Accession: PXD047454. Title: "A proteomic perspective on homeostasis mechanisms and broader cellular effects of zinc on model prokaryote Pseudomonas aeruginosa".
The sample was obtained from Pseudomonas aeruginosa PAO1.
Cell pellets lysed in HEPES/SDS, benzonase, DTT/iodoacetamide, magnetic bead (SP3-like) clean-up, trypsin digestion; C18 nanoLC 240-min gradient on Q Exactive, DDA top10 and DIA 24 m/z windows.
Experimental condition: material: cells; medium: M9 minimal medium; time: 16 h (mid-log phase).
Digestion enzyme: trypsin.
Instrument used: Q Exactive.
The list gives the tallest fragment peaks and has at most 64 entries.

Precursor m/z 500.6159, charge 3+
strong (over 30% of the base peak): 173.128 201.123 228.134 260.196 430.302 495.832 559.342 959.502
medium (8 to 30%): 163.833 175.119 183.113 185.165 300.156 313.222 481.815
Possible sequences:
1. GAVISLGDDIEGILK (confidence 90%)
Modified residues: none
Elemental formula: C66H114N16O23
Precursor error: +1.1 ppm
Intensity explained: 77%
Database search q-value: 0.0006
Source protein: Small ribosomal subunit protein bS1 (rpsA, Q9HZ71)
Taxon: Pseudomonas aeruginosa
Precursor neutral mass: 1498.826 Da
Interpreted peaks:
mz,ion
559.342,y5
201.123,internal IS
173.128,internal IS-CO
430.302,y4
228.134,b3
260.196,y2
959.502,y9
300.156,internal IEG
183.113,internal IS-H2O